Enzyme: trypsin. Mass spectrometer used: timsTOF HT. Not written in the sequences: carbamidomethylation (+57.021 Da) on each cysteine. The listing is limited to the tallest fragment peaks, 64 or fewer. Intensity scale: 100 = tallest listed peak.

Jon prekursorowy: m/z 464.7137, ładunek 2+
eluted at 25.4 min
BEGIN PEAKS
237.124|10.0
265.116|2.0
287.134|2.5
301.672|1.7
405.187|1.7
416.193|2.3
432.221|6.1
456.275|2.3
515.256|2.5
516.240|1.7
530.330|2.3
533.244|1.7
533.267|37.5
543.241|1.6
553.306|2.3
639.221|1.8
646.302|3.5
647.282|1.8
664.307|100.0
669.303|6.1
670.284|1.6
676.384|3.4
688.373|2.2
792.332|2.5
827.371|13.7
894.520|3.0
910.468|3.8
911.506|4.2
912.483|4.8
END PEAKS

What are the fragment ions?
{"y3 +QER": 432.221, "y4 +T": 533.267, "y5 +M": 664.307, "y6 +Y": 827.371, "b2 +TY": 265.116, "y2-NH3": 287.134, "y4-H2O": 515.256, "y4-NH3": 516.240, "y5-H2O": 646.302, "y5-NH3": 647.282, "y6-H2O++": 405.187, "a2": 237.124}

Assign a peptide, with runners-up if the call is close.
TYMTQER
Match confidence: 99%
Other possibilities: -

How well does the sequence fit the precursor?
The deviation from the calculated m/z of 464.7133 is +0.9 ppm.

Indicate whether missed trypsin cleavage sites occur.
There are none.

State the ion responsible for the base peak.
mz=664.307; ion=y5; description=the last 5 residues (MTQER), charge 1+